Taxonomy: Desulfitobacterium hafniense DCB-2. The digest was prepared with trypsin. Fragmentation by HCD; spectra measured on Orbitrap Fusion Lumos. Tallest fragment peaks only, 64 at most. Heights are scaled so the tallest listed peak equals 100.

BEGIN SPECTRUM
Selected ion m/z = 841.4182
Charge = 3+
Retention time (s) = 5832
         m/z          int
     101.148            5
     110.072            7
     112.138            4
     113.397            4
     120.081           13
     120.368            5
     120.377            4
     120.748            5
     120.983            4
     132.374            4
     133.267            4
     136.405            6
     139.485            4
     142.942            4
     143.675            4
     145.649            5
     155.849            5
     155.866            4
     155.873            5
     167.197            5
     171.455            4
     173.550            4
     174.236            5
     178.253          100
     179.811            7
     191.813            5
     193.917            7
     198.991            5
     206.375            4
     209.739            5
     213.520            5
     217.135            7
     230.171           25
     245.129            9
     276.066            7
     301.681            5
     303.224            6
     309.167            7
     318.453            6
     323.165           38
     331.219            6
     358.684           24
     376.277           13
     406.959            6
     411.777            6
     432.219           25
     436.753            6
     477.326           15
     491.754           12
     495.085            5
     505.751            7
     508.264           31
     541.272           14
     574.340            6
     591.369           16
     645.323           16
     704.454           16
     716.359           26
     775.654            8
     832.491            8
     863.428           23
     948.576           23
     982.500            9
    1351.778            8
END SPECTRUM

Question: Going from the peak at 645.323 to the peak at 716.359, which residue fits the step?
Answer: The spacing of 71.036 matches alanine (A), whose residue mass is 71.037.

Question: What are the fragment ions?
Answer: 376.277 y1 +K(+229.16), 477.326 y2 +T, 591.369 y3 +N, 704.454 y4 +L, 948.576 y6 +PF, 508.264 b2 +(+229.16)-YD, 645.323 b3 +H, 323.165 b3^2, 716.359 b4 +A, 358.684 b4^2, 863.428 b5 +F, 432.219 b5^2, 505.751 b6^2 +F, 541.272 b7^2 +A, 574.340 y3-NH3, 217.135 int(PF-CO), 245.129 int(PF), 276.066 int(C(+57.02)D), 110.072 imm(H), 120.081 imm(F), 230.171 intact tag

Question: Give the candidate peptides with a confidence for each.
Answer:
- (+229.16)-YDHAFFAAC(+57.02)DM(+15.99)PFLNTK(+229.16), almost certain, 99%

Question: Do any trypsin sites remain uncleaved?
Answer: Count: 0.

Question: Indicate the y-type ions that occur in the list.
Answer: y1, y2, y3, y4 and y6.